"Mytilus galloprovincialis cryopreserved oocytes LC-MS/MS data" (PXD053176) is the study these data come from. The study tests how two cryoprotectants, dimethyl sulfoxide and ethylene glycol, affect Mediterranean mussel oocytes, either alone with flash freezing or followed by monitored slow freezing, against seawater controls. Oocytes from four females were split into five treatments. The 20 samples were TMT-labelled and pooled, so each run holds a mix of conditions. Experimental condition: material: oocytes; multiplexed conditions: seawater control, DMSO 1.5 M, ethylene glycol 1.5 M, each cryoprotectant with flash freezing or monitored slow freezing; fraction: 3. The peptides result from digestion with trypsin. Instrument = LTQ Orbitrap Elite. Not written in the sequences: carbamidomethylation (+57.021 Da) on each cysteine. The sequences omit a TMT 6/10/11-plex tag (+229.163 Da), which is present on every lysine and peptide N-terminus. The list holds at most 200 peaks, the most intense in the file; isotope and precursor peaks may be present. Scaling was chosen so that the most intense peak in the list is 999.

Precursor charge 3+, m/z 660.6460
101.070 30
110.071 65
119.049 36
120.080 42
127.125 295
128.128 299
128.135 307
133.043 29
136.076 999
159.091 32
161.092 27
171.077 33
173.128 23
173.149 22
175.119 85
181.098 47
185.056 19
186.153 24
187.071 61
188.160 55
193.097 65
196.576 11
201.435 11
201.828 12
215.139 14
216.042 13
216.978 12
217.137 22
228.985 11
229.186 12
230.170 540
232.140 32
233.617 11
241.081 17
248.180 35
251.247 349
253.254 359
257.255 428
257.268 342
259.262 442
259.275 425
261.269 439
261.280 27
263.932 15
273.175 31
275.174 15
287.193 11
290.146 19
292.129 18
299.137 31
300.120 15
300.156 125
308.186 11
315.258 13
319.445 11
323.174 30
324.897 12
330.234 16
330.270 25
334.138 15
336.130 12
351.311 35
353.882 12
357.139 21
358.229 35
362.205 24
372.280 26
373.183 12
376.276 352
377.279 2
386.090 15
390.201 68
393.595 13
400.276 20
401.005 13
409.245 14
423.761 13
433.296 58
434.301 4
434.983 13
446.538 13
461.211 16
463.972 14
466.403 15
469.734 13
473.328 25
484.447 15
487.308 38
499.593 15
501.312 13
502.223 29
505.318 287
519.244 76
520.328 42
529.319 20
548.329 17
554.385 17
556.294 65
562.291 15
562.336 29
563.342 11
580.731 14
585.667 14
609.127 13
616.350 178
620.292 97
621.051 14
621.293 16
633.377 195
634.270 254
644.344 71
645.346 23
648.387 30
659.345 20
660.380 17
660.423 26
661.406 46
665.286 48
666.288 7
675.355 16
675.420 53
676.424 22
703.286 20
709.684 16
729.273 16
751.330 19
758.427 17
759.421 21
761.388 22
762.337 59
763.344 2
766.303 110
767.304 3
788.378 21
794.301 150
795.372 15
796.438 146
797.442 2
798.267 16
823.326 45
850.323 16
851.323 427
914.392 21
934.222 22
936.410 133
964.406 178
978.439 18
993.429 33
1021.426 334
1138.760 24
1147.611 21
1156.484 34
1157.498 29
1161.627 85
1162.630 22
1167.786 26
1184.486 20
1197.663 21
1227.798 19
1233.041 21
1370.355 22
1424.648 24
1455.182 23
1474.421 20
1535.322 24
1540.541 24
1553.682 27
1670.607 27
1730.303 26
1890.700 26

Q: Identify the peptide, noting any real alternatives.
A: CEDCGLGYYQEK [confident, 99%]

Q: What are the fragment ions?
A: 376.276 [y1]; 505.318 [y2]; 633.377 [y3]; 796.438 [y4]; 390.201 [b1]; 519.244 [b2]; 634.270 [b3]; 794.301 [b4]; 851.323 [b5]; 964.406 [b6]; 1021.426 [b7]; 1184.486 [b8]; 487.308 [y2-H2O]; 616.350 [y3-NH3]; 308.186 [y3-H2O++]; 362.205 [a1]; 766.303 [a4]; 823.326 [a5]; 936.410 [a6]; 993.429 [a7]; 101.070 [immonium Q]; 133.043 [immonium C(cam)]; 136.076 [immonium Y]; 230.170 [whole tag]; 127.125 [reporter]; 128.128 [reporter]; 128.135 [reporter]; 377.279 [y1 isotope]; 767.304 [a4 isotope]; 797.442 [y4 isotope]

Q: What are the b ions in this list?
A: b1, b2, b3, b4, b5, b6, b7 and b8.

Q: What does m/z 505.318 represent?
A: For m/z 505.318, the assignment is y2: the last 2 residues (EK), charge 1+.

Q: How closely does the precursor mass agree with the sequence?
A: Theoretical m/z = 660.6463, thus error = -0.4 ppm.

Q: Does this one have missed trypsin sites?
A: Missed cleavages: none.